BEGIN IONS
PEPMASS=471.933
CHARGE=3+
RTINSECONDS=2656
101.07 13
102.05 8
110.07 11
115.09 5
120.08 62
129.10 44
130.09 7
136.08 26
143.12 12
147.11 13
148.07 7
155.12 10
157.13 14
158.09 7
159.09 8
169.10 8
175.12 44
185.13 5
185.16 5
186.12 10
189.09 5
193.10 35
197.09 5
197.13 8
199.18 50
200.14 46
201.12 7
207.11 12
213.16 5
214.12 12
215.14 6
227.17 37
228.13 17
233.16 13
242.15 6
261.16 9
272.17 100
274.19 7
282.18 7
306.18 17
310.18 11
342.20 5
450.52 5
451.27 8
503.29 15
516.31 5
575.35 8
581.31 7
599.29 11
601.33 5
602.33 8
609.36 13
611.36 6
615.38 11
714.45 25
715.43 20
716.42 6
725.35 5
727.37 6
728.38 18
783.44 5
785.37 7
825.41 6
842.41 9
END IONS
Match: FIQLETASVLHR (90%)
Mods: none
Elemental formula: C64H104N18O18
Bonds covered: 4 of 11
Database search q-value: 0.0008
Source protein: eIF3a PCI domain-containing protein (PTTT1_LOCUS14259, A0A8J9S3E1)
Location: 20-31
Taxon: Phaeodactylum tricornutum
Neutral mass: 1412.777 Da
Order taken from the database: F1-I2, Q3-E5, T6-A7, S8-H11
Identified fragments: 120.08 [imm F], 175.12 [y1], 306.18 [y5^2+], 233.16 [a2], 101.07 [imm Q], 110.07 [imm H], 261.16 [b2], 102.05 [imm E], 158.09 [y1-17], 611.36 [y5], 783.44 [y7]

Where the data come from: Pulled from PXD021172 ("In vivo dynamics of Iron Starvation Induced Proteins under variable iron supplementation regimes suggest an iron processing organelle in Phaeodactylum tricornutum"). The biological source of the sample is Phaeodactylum tricornutum. Sample details: material: cells. Digestion of the proteins employed trypsin. Instrument: Q Exactive Plus.